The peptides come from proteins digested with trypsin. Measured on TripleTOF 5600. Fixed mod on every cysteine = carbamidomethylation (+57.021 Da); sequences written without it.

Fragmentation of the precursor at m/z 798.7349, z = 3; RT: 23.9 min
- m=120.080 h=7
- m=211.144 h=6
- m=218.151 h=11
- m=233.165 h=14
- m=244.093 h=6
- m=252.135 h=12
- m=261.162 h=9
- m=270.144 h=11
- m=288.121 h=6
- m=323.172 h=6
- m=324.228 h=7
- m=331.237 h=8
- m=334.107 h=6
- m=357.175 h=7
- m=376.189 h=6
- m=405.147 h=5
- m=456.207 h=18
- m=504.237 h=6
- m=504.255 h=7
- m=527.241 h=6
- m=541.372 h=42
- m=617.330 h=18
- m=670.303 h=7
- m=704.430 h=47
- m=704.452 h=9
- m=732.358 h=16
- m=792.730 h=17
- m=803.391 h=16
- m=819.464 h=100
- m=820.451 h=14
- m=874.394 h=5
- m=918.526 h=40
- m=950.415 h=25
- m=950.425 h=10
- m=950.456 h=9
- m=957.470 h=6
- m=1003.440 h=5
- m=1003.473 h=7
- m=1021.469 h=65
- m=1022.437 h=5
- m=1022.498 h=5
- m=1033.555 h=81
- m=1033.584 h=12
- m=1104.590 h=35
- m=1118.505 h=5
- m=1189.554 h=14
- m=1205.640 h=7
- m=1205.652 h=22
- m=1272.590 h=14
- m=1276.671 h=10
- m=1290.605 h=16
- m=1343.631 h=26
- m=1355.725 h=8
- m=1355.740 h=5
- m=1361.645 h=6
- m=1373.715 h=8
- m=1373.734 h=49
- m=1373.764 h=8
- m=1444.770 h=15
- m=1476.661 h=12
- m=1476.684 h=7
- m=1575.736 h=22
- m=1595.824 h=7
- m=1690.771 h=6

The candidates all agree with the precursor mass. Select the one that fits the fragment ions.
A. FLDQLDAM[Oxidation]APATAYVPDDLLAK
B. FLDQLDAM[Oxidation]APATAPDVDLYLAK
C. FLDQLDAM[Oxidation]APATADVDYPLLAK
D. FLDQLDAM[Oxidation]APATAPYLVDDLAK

Which one? C, FLDQLDAM[Oxidation]APATADVDYPLLAK.

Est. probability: 99%
Ions assigned: 120.080 -> immonium F, 211.144 -> PL internal, 218.151 -> y2, 233.165 -> a2, 244.093 -> DQ internal, 252.135 -> PAT-H2O internal, 261.162 -> b2, 270.144 -> PAT internal, 288.121 -> TAD internal, 324.228 -> PLL internal, 331.237 -> y3, 334.107 -> DAM[Oxidation] internal, 357.175 -> LDQ internal, 376.189 -> b3, 405.147 -> DAM[Oxidation]A internal, 456.207 -> PATAD internal, 504.237 -> b4, 541.372 -> y5, 617.330 -> b5, 704.430 -> y6, 732.358 -> b6, 792.730 -> prec-H2O^3, 803.391 -> b7, 819.464 -> y7, 918.526 -> y8, 950.425 -> b8, 957.470 -> b9-CH4SO, 1003.440 -> b9-H2O, 1021.469 -> b9, 1033.555 -> y9, 1104.590 -> y10, 1118.505 -> b10, 1189.554 -> b11, 1205.640 -> y11, 1272.590 -> b12-H2O, 1276.671 -> y12, 1290.605 -> b12, 1343.631 -> b13-H2O, 1355.725 -> y13-H2O, 1361.645 -> b13, 1373.734 -> y13, 1444.770 -> y14, 1476.661 -> b14, 1575.736 -> b15, 1690.771 -> b16